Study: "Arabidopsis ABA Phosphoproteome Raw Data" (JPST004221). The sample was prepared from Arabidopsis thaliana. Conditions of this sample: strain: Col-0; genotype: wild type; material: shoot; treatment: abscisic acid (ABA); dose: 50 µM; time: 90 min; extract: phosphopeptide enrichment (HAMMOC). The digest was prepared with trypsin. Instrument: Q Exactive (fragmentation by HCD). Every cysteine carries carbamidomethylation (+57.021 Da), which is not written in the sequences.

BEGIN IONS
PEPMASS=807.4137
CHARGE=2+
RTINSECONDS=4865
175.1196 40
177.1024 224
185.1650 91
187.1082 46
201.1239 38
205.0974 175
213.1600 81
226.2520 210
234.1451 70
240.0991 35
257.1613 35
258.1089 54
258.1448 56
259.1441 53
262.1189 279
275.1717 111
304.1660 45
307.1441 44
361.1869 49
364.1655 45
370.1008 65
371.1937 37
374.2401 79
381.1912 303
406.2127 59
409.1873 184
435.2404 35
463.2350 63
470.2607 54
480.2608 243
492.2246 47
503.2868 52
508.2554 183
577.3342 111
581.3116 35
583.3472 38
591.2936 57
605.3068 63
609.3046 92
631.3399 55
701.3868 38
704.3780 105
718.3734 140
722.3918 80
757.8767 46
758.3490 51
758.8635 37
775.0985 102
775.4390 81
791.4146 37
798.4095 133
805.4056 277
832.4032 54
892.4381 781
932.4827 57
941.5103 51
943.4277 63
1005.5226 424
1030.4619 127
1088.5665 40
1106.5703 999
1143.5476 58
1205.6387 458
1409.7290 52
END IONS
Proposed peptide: GFGFVTLSSSQEVQK [99%]
Mods: none
Molecular formula: C72H112N18O24
Mass error: +2.0 ppm
Bonds covered: 12 of 14
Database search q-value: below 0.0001
Order taken from the database: G1-F2, Q14-K15
Peak assignments:
| m/z | ion |
|---|---|
| 275.1717 | y2 |
| 374.2401 | y3 |
| 503.2868 | y4 |
| 631.3399 | y5 |
| 718.3734 | y6 |
| 805.4056 | y7 |
| 892.4381 | y8 |
| 1005.5226 | y9 |
| 1106.5703 | y10 |
| 1205.6387 | y11 |
| 1409.7290 | y13 |
| 205.0974 | b2 |
| 262.1189 | b3 |
| 409.1873 | b4 |
| 508.2554 | b5 |
| 609.3046 | b6 |
| 722.3918 | b7 |
| 257.1613 | y2-H2O |
| 258.1448 | y2-NH3 |
| 1088.5665 | y10-H2O |
| 591.2936 | b6-H2O |
| 704.3780 | b7-H2O |
| 791.4146 | b8-H2O |
| 177.1024 | a2 |
| 381.1912 | a4 |
| 480.2608 | a5 |
| 581.3116 | a6 |
| 798.4095 | precursor-H2O++ |
| 201.1239 | VT internal |
| 240.0991 | QE-H2O internal |
| 258.1089 | QE internal |
| 304.1660 | GFV internal |